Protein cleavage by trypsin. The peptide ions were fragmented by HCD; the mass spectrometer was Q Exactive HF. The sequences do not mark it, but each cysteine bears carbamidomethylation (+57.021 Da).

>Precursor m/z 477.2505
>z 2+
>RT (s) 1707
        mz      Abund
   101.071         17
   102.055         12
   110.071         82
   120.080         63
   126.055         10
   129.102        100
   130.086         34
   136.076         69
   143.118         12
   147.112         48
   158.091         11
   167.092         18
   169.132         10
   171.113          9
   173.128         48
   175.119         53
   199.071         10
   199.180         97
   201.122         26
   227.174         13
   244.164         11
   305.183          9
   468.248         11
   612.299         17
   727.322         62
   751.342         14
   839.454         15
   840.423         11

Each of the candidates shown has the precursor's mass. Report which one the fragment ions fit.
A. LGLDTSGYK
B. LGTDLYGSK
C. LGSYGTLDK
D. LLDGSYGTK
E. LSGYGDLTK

Choice D (LLDGSYGTK).

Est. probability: 0.99
Marked peaks: 129.102 y1-H2O | 130.086 y1-NH3 | 136.076 Imm-Y | 147.112 y1 | 199.180 a2 | 227.174 b2 | 305.183 y3 | 468.248 y4 | 612.299 y6 | 727.322 y7 | 840.423 y8